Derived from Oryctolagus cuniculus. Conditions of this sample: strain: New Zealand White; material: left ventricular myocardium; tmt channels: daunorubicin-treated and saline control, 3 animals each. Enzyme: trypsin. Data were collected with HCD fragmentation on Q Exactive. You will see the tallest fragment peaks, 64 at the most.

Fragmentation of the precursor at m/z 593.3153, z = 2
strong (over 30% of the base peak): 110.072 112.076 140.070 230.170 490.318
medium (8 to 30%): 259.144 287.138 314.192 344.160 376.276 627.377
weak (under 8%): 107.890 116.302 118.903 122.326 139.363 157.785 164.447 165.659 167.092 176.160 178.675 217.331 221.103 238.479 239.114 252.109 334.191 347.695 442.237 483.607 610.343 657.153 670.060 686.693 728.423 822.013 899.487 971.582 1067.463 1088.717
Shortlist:
1. (ac)-PFGNTHNK(tmt) (0.99)
Mods: acetylation on the N-terminus and a TMT 6/10/11-plex tag on K8
Monoisotopic mass: 1184.6141 Da
Error: +1.6 ppm
Protein match: Creatine kinase M-type (CKM, P00563)
Residues: 2-9
Taxon: Oryctolagus cuniculus
Order not fixed by the main ion series: none
Fragment annotation: 140.070 (b1), 112.076 (a1), 110.072 (imm H), 490.318 (y2), 230.170 (intact tag), 287.138 (b2), 259.144 (a2), 627.377 (y3), 376.276 (y1), 344.160 (b3), 728.423 (y4), 239.114 (internal-TH), 899.487 (y6), 252.109 (internal-HN), 221.103 (internal-TH-H2O)